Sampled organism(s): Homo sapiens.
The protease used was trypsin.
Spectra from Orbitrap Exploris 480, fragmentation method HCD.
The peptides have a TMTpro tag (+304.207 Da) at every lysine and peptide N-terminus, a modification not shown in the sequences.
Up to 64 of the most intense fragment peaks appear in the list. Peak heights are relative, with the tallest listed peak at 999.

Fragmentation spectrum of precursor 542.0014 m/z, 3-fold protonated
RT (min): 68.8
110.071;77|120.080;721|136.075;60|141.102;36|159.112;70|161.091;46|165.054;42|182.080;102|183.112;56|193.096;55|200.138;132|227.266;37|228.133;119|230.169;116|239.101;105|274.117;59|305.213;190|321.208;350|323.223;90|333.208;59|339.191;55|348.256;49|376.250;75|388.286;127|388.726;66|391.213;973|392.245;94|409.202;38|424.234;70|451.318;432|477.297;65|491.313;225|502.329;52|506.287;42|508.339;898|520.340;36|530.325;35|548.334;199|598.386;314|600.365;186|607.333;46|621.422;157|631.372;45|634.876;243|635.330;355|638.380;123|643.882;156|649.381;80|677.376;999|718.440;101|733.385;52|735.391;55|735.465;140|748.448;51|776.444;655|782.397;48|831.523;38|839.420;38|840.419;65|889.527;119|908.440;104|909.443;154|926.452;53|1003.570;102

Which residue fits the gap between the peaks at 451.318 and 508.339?
Taking the difference yields 57.021, in agreement with glycine (G), residue mass 57.021.

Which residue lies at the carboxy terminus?
K, that is, lysine.

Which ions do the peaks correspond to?
451.318: y(1)
508.339: y(2)
621.422: y(3)
735.465: y(4)
376.250: b(1)
477.297: b(2)
548.334: b(3)
677.376: b(4)
776.444: b(5)
889.527: b(6)
1003.570: b(7)
491.313: y(2)-NH3
718.440: y(4)-NH3
831.523: y(5)-NH3
530.325: b(3)-H2O
348.256: a(1)
520.340: a(3)
649.381: a(4)
748.448: a(5)
200.138: int. LN-CO
228.133: int. LN
305.213: cleaved tag

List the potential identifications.
#1 ATAEVLNIGK - firm

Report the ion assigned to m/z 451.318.
Ion y(1) is the peak at m/z 451.318: the last residue (K), charge 1+.

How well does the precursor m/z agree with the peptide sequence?
The calculated m/z comes out at 542.0024, for an error of -1.8 ppm.